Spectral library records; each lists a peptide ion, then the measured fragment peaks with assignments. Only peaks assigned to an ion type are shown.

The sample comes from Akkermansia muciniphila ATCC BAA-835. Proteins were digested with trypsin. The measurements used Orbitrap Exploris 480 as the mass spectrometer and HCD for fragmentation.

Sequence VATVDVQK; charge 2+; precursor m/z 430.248
#1 m/z 101.0710; relInt 318; annotation imm(Q)
#2 m/z 129.1020; relInt 2123; annotation y1-H2O
#3 m/z 130.0865; relInt 379; annotation y1-NH3
#4 m/z 143.1177; relInt 6885; annotation a2
#5 m/z 145.0973; relInt 256; annotation int. AT-CO
#6 m/z 147.1126; relInt 881; annotation y1
#7 m/z 171.1127; relInt 4956; annotation b2
#8 m/z 173.0920; relInt 391; annotation int. AT
#9 m/z 173.1284; relInt 1337; annotation int. TV-CO
#10 m/z 183.1128; relInt 284; annotation int. TV-H2O
#11 m/z 187.1084; relInt 359; annotation int. VD-CO
#12 m/z 201.1237; relInt 742; annotation int. TV
#13 m/z 215.1029; relInt 421; annotation int. VD
#14 m/z 228.1351; relInt 470; annotation int. VQ
#15 m/z 254.1495; relInt 603; annotation b3-H2O
#16 m/z 257.1608; relInt 910; annotation y2-H2O
#17 m/z 258.1442; relInt 1742; annotation y2-NH3
#18 m/z 272.1619; relInt 406; annotation b3
#19 m/z 275.1711; relInt 2161; annotation y2
#20 m/z 316.1499; relInt 1735; annotation int. TVD
#21 m/z 336.1900; relInt 199; annotation y6-H2O 2+
#22 m/z 343.1628; relInt 473; annotation int. DVQ
#23 m/z 345.1971; relInt 320; annotation y6 2+
#24 m/z 371.7079; relInt 2190; annotation y7-H2O 2+
#25 m/z 374.2384; relInt 2010; annotation y3
#26 m/z 415.2188; relInt 865; annotation int. TVDV
#27 m/z 421.2439; relInt 930; annotation parent-H2O 2+
#28 m/z 458.2590; relInt 292; annotation a5
#29 m/z 468.2467; relInt 770; annotation b5-H2O
#30 m/z 472.2420; relInt 288; annotation y4-NH3
#31 m/z 486.2570; relInt 385; annotation b5
#32 m/z 489.2664; relInt 5049; annotation y4
#33 m/z 588.3343; relInt 2852; annotation y5
#34 m/z 671.3781; relInt 300; annotation y6-H2O
#35 m/z 689.3823; relInt 10000; annotation y6
#36 m/z 742.4055; relInt 2438; annotation y7-H2O
#37 m/z 760.4186; relInt 6997; annotation y7
ID confidence: high

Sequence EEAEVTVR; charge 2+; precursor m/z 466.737
#1 m/z 102.0548; relInt 2603; annotation a1
#2 m/z 173.0916; relInt 955; annotation int. EA-CO
#3 m/z 175.1185; relInt 1909; annotation y1
#4 m/z 183.1125; relInt 380; annotation int. VT-H2O
#5 m/z 201.0863; relInt 3230; annotation int. EA
#6 m/z 201.1244; relInt 361; annotation int. VT
#7 m/z 231.0972; relInt 3025; annotation a2
#8 m/z 241.0823; relInt 2700; annotation b2-H2O
#9 m/z 257.1598; relInt 440; annotation y2-NH3
#10 m/z 259.0926; relInt 1396; annotation b2
#11 m/z 274.1876; relInt 1268; annotation y2
#12 m/z 312.1182; relInt 2451; annotation b3-H2O
#13 m/z 358.2079; relInt 428; annotation y3-NH3
#14 m/z 375.2345; relInt 6763; annotation y3
#15 m/z 441.1620; relInt 822; annotation b4-H2O
#16 m/z 474.3031; relInt 9580; annotation y4
#17 m/z 585.3362; relInt 1910; annotation y5-H2O
#18 m/z 603.3453; relInt 5278; annotation y5
#19 m/z 656.3757; relInt 861; annotation y6-H2O
#20 m/z 674.3824; relInt 10000; annotation y6
ID confidence: high